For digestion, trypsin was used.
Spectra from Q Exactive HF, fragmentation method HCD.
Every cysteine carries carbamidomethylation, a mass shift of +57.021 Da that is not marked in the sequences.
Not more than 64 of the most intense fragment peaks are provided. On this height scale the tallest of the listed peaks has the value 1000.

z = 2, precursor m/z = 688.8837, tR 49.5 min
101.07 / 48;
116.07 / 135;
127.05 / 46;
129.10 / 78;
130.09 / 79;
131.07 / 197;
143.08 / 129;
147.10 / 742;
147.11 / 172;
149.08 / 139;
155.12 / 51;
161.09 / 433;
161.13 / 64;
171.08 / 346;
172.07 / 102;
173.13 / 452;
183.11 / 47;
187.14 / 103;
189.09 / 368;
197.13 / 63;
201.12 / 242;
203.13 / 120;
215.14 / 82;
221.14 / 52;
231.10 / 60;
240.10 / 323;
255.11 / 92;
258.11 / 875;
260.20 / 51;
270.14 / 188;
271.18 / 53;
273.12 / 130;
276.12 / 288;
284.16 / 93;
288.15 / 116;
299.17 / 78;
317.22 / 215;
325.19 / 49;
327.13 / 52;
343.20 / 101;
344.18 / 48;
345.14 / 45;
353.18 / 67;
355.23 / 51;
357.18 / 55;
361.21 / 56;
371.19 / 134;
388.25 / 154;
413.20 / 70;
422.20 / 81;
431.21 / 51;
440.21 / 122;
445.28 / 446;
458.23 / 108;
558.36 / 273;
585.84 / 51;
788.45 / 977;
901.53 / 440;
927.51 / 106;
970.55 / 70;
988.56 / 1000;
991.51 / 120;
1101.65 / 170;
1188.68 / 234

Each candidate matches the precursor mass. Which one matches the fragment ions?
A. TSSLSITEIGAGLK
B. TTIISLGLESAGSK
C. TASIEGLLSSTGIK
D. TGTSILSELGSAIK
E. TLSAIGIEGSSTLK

Pick A, TSSLSITEIGAGLK.

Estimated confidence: 99%
What each peak is: 129.10 (y1-H2O), 130.09 (y1-NH3), 147.11 (y1), 161.09 (a2), 171.08 (b2-H2O), 173.13 (internal-SL-CO), 183.11 (internal-SL-H2O), 187.14 (internal-IT-CO), 189.09 (b2), 197.13 (internal-IT-H2O), 201.12 (internal-SL), 215.14 (internal-IT), 231.10 (internal-TE), 258.11 (b3-H2O), 260.20 (y2), 270.14 (internal-SSL-H2O), 276.12 (b3), 288.15 (internal-SSL), 299.17 (internal-IGAG), 317.22 (y3), 344.18 (internal-ITE), 371.19 (b4-H2O), 388.25 (y4), 431.21 (internal-SITE), 445.28 (y5), 458.23 (b5-H2O), 558.36 (y6), 585.84 (y12-H2O++), 788.45 (y8), 901.53 (y9), 970.55 (y10-H2O), 988.56 (y10), 1101.65 (y11), 1188.68 (y12)